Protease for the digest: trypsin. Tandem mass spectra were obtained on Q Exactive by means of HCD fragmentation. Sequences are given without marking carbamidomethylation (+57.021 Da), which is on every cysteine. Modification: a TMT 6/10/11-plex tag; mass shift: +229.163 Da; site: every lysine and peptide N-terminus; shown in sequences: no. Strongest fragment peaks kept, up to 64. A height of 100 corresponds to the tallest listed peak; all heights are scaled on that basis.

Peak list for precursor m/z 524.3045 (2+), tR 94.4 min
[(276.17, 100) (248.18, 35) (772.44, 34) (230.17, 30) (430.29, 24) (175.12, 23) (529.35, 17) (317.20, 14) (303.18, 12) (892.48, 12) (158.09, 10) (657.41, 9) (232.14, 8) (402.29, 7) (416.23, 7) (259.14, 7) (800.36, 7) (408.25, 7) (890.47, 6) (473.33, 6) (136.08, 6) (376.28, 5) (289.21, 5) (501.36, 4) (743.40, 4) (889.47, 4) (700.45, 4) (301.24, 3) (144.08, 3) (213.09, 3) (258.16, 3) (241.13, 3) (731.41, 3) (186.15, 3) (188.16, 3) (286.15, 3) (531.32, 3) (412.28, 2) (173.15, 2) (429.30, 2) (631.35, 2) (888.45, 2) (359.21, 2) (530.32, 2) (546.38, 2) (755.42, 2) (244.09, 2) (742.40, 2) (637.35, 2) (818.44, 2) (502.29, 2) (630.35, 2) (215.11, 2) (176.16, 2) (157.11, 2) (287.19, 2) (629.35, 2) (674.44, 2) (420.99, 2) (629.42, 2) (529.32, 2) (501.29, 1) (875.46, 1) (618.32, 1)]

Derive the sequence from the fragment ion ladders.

Converting the precursor at m/z 524.3045 (2+) to neutral mass gives 1046.594 Da.

y series, read from the C-terminus, beginning at water plus a proton (19.018):
y1 175.12: +156.10 = R
y2 276.17: +101.05 = T
y(n) 618.32: +342.15 = a stretch of undetermined residues
y(n) 731.41: +113.09 = L/I
Final y -> MH+: 316.19 = S with the terminal +229.16

b series | from N-terminus | start H+ (1.007):
b1 317.20: +316.19 = S with the terminal +229.16
b2 430.29: +113.09 = L/I
b3 529.35: +99.06 = V
b4 657.41: +128.06 = Q
b5 772.44: +115.03 = D
Gap between the last b ion and the whole peptide (MH+, less water): 257.15 = a gap that could be R + T

The assignment is SLVQDTR, and calculation gives its mass as 1046.592 Da. Telling L from I takes more than these masses.

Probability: 98%
Identified fragments: y1-18 (157.11) | y1-17 (158.09) | y1 (175.12) | tag ion (230.17) | int. QD (244.09) | y2-18 (258.16) | y2-17 (259.14) | y2 (276.17) | a1 (289.21) | b1 (317.20) | a2 (402.29) | b2-18 (412.28) | b2 (430.29) | a3 (501.36) | b3 (529.35) | y5 (618.32) | a4 (629.42) | b4 (657.41) | y6 (731.41) | b5-17 (755.42) | b5 (772.44)